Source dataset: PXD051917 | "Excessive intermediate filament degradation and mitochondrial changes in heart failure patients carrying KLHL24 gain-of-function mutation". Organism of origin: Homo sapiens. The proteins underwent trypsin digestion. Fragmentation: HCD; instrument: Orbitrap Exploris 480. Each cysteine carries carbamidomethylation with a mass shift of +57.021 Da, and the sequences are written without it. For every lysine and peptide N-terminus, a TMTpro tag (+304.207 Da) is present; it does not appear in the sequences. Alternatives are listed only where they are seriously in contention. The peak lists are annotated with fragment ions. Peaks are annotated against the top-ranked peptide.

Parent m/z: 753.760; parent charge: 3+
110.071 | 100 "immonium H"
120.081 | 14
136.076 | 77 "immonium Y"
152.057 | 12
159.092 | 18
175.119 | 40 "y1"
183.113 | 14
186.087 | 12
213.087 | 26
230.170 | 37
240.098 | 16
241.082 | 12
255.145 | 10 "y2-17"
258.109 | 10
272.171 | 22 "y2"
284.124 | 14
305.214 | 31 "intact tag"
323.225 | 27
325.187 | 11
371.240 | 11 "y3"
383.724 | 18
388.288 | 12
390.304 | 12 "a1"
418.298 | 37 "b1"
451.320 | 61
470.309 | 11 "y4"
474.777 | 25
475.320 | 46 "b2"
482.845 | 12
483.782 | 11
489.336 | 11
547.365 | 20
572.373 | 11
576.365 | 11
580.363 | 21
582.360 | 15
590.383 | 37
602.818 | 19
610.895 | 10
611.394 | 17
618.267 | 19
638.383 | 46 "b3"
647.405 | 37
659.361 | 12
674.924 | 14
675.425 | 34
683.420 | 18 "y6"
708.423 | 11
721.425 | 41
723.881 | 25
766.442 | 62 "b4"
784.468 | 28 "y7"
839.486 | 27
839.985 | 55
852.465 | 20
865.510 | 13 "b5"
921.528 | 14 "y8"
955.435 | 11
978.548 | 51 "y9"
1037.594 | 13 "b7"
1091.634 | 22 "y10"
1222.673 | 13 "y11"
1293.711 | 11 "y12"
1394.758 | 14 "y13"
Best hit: IGYQVTAMIGHTNVVVPR
Probability correct: 0.99
Runners-up: -
Modified residues: only the fixed ones; Elemental formula: C95[13C]7H168N26[15N]2O27S; Monoisotopic mass: 2258.2530 Da; Order not fixed by the main ion series: N13-V14